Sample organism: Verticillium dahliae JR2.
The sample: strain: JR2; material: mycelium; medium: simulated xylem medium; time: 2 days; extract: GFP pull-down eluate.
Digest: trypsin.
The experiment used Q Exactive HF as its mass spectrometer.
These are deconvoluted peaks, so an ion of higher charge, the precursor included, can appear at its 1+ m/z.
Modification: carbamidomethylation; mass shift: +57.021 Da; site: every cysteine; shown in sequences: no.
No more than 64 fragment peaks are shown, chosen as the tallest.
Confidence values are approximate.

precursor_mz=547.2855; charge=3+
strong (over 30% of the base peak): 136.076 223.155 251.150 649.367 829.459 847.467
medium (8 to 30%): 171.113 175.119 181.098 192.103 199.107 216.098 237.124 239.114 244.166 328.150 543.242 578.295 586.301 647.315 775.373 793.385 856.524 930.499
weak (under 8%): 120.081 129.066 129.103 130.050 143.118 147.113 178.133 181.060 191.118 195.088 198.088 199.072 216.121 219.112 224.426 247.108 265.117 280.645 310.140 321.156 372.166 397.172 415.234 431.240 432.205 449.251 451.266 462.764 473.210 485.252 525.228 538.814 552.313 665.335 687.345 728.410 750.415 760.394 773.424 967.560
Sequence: HLPTESQPTPTLYR [firm, 99%]
Elemental formula: C73H114N20O23
Explained intensity: 69%
Bond coverage: 9 of 13
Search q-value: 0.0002
Order not shown by the fragments: H1-L2, P3-T4, S6-Q7, L12-Y13
Explained peaks: 175.119 (y1), 451.266 (y3), 552.313 (y4), 649.367 (y5), 750.415 (y6), 847.467 (y7), 251.150 (b2), 449.251 (b4), 578.295 (b5), 793.385 (b7), 321.156 (y2-NH3), 829.459 (y7-H2O), 415.234 (y7-H2O(2+)), 431.240 (b4-H2O), 216.121 (b4-H2O(2+)), 280.645 (b5-H2O(2+)), 647.315 (b6-H2O), 775.373 (b7-H2O), 223.155 (a2), 171.113 (int(PT-CO)), 181.098 (int(PT-H2O)), 198.088 (int(SQ-H2O)), 199.107 (int(PT)), 216.098 (int(SQ)), 310.140 (int(PTE-H2O)), 328.150 (int(PTE)), 543.242 (int(PTESQ)), 136.076 (Y immonium)